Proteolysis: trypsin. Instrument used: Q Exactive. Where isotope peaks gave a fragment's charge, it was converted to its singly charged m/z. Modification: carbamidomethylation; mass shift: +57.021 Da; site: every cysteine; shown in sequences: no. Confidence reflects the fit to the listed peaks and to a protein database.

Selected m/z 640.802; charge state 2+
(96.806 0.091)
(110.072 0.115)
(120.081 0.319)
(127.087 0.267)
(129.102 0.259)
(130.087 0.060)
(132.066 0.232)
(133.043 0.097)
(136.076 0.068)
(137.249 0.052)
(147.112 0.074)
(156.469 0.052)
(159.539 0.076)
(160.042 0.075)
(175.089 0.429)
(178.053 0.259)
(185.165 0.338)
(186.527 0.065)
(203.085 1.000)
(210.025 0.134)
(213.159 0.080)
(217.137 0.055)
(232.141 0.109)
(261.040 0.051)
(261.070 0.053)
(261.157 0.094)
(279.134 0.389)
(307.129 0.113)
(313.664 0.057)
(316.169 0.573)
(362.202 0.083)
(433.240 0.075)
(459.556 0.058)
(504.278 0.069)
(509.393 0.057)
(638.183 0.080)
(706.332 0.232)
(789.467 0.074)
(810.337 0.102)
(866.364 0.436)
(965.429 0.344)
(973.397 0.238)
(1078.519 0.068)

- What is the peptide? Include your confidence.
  {"AMLVCSDAATNK": 0.99}

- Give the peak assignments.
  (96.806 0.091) [none]
(110.072 0.115) [none]
(120.081 0.319) [none]
(127.087 0.267) [none]
(129.102 0.259) [y1-H2O+]
(130.087 0.060) [y1-NH3+]
(132.066 0.232) [none]
(133.043 0.097) [imm(C(cam))]
(136.076 0.068) [none]
(137.249 0.052) [none]
(147.112 0.074) [y1+]
(156.469 0.052) [none]
(159.539 0.076) [none]
(160.042 0.075) [none]
(175.089 0.429) [a2+]
(178.053 0.259) [none]
(185.165 0.338) [int LV-CO]
(186.527 0.065) [none]
(203.085 1.000) [b2+]
(210.025 0.134) [none]
(213.159 0.080) [int LV]
(217.137 0.055) [none]
(232.141 0.109) [none]
(261.040 0.051) [none]
(261.070 0.053) [none]
(261.157 0.094) [y2+]
(279.134 0.389) [none]
(307.129 0.113) [none]
(313.664 0.057) [none]
(316.169 0.573) [b3+]
(362.202 0.083) [y3+]
(433.240 0.075) [y4+]
(459.556 0.058) [none]
(504.278 0.069) [y5+]
(509.393 0.057) [none]
(638.183 0.080) [none]
(706.332 0.232) [y7+]
(789.467 0.074) [none]
(810.337 0.102) [none]
(866.364 0.436) [y8+]
(965.429 0.344) [y9+]
(973.397 0.238) [none]
(1078.519 0.068) [y10+]

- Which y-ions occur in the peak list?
  y1, y2, y3, y4, y5, y7, y8, y9 and y10.

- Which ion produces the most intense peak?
  The identity of the m/z 203.085 peak is b2+: the first 2 residues (AM), charge 1+.

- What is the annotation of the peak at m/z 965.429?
  The peak at m/z 965.429 is the ion y9+, which here means the last 9 residues (VCSDAATNK), charge 1+.